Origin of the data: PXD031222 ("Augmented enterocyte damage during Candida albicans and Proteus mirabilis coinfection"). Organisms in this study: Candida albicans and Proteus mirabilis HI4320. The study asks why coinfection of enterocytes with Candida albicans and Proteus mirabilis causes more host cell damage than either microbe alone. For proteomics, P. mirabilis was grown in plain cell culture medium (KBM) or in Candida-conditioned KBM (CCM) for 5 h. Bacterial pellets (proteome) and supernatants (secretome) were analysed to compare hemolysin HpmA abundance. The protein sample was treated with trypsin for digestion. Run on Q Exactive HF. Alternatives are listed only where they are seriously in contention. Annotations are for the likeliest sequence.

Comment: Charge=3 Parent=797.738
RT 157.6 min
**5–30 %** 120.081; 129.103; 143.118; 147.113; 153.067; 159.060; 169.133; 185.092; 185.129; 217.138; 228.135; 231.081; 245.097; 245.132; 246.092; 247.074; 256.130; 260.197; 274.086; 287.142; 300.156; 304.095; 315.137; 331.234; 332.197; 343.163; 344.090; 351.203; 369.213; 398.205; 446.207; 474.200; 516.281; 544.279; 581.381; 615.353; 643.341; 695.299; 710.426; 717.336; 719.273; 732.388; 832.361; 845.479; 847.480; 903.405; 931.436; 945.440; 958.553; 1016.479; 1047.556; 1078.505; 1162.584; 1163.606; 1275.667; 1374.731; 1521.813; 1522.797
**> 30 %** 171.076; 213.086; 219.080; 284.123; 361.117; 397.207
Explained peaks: y1 at 147.11, y2 at 260.20, y3 at 331.23, y5 at 581.38, y6 at 710.43, y7 at 847.48, y9 at 1047.56, y10 at 1162.58, y11 at 1275.67, y12 at 1374.73, y13 at 1521.81, b2 at 247.07, b3 at 304.10, b4 at 361.12, b5 at 474.20, y1-H2O at 129.10, a2 at 219.08, a5 at 446.21, GGL internal at 228.14, MGG internal at 246.09, PDA internal at 284.12, DAL internal at 300.16, ALF internal at 332.20, LPDA internal at 397.21, PDALF internal at 544.28, PDALFV internal at 643.34, imm(F) at 120.08
Peptide call: DMGGLPDALFVIDAEHEHIAIK, 99%
Chemical formula: C107H167N27O33S
Theoretical neutral mass: 2390.1940 Da
Species: Proteus mirabilis